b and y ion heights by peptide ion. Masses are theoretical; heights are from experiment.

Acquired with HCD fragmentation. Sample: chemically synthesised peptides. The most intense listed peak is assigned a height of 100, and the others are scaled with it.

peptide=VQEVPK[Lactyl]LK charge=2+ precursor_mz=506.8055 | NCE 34
147.113 / 17 = y1
228.134 / 25 = b2
260.197 / 6 = y2
279.186 / 6 = y4^2+
357.177 / 16 = b3
457.271 / 1 = y7^2+
460.313 / 7 = y3
553.298 / 1 = b5
557.366 / 100 = y4
656.434 / 18 = y5
785.477 / 32 = y6
913.535 / 4 = y7

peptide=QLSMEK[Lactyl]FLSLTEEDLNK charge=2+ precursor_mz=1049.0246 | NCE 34
147.113 / 51 = y1
242.150 / 21 = b2
261.156 / 93 = y2
374.240 / 15 = y3
1136.566 / 42 = b9
1350.697 / 100 = b11

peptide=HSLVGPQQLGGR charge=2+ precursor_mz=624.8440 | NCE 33
175.119 / 39 = y1
225.098 / 26 = b2
289.162 / 39 = y3
338.182 / 8 = b3
402.246 / 100 = y4
437.251 / 5 = b4
494.272 / 6 = b5
755.416 / 5 = y7
812.437 / 23 = y8
911.506 / 12 = y9
1024.590 / 21 = y10
1111.622 / 24 = y11

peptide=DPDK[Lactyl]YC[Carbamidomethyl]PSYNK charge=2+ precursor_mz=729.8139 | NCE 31
147.113 / 30 = y1
213.087 / 25 = b2
261.156 / 69 = y2
328.114 / 45 = b3
384.671 / 1 = y6^2+
424.219 / 33 = y3
511.251 / 17 = y4
528.230 / 77 = b4
608.304 / 100 = y5
691.293 / 24 = b5